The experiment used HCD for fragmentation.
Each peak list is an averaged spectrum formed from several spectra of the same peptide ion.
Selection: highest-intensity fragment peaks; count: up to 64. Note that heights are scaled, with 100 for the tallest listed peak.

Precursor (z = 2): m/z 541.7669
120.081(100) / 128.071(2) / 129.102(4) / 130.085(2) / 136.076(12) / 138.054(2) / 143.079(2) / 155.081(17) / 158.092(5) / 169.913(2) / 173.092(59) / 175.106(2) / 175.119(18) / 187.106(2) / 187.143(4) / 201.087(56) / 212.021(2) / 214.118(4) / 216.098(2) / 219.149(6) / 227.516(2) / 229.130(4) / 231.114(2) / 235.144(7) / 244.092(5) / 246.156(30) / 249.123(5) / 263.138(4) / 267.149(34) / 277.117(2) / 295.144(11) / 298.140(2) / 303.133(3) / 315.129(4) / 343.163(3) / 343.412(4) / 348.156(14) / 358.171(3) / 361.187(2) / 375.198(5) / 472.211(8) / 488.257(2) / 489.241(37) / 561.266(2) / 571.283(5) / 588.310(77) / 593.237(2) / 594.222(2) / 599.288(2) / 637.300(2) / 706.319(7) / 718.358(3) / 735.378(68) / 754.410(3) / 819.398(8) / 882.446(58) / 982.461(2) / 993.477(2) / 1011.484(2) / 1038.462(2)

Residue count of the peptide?
The peptide has 9 residues.

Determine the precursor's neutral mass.
By the relation M = (m/z − 1.00728) × 2, M is 1081.519 Da.

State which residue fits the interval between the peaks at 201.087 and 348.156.
The gap comes to 147.069. The residue that fits is phenylalanine (F), residue mass 147.068.

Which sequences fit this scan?
AEFFVNEAR
Probability correct: 99%

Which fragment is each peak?
120.08 Imm-F, 158.09 y1-NH3+, 173.09 a2+, 175.12 y1+, 201.09 b2+, 214.12 VN internal, 216.10 NE-CO internal, 229.13 y2-NH3+, 244.09 NE internal, 246.16 y2+, 249.12 EF-CO internal, 267.15 FF-CO internal, 277.12 EF internal, 295.14 FF internal, 315.13 NEA internal, 343.16 VNE internal, 348.16 b3+, 358.17 y3-NH3+, 361.19 FVN internal, 375.20 y3+, 472.21 y4-NH3+, 489.24 y4+, 571.28 y5-NH3+, 588.31 y5+, 718.36 y6-NH3+, 735.38 y6+, 882.45 y7+, 993.48 y8-H2O+, 1011.48 y8+

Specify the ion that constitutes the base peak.
At m/z 120.081 the ion is Imm-F, which denotes the immonium ion of phenylalanine.

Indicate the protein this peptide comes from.
Gamma-glutamyl hydrolase (GGH, Q92820), residues 272 to 280.

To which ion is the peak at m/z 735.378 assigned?
The signal at m/z 735.378 corresponds to y6+, namely the last 6 residues (FVNEAR), charge 1+.